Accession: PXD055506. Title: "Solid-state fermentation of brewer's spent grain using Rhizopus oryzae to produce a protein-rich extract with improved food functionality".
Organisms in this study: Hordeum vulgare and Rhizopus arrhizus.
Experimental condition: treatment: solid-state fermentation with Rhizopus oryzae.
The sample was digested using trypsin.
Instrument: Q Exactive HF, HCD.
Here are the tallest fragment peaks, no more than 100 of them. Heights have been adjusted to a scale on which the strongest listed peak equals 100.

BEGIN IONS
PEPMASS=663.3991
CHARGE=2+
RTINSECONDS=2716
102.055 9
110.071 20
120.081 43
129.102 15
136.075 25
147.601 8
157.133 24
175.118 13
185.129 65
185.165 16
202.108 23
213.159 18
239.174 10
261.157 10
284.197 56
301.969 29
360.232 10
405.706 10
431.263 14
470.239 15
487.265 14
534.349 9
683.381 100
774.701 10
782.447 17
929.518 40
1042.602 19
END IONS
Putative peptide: AIVIFVPVPSQR
Confidence: near certain
Molecular formula: C63H104N16O15
Theoretical neutral mass: 1324.7867 Da
Explained intensity: 70%
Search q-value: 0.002
Observed mass: 1324.784 Da
Peak identities:
y6 683.381
b2 185.129
b3 284.197
imm F 120.081
y8 929.518
a2 157.133
y9 1042.602
internal IV 213.159
y7 782.447
internal IV-CO 185.165
y4-NH3 470.239
y4 487.265
y1 175.118
internal IF 261.157